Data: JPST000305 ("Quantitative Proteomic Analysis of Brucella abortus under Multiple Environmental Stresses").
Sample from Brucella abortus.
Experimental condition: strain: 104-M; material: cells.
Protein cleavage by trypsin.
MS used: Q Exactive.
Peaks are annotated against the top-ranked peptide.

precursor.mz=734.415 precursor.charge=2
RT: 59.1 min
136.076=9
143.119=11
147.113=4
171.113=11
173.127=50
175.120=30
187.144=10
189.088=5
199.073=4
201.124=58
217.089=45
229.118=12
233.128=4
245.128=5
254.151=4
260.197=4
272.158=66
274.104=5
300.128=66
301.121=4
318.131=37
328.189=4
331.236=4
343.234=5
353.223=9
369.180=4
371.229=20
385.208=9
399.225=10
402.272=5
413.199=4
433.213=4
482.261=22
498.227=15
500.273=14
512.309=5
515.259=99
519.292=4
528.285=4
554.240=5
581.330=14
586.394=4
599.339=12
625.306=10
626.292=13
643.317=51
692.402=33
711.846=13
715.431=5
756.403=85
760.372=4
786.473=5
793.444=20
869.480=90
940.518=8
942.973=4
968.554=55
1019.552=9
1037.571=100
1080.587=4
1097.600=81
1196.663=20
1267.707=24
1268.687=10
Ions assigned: int(AV-CO) 143.119, int(AV) 171.113, a2 173.127, y1 175.120, b2 201.124, int(VE) 229.118, b3-H2O 254.151, b3 272.158, int(VEV) 328.189, a4 343.234, b4-H2O 353.223, b4 371.229, int(AVEV) 399.225, b5-H2O 482.261, y4-NH3 498.227, b5 500.273, y4 515.259, b6-H2O 581.330, b6 599.339, y5-H2O 625.306, y5-NH3 626.292, y5 643.317, y6 756.403, y7 869.480, y8 968.554, y9 1097.600, y10 1196.663, y11 1267.707
Peptide: SIAVEVLLQPQDR [confident]
Backbone bonds with an ion: 9 of 12; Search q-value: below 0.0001; Protein match: Phenylalanine--tRNA ligase beta subunit (pheT, Q57AD9); Taxon: Brucella abortus; Residues the ladder does not order: S1-I2, P10-D12
Likely interfering peptide: TDTLPFTPYATIK, 2+, precursor 734.39. Ions: y1 147.113, y2 260.197, b3 318.131, y6 692.402, y7 793.444, y8 940.518, y9 1037.571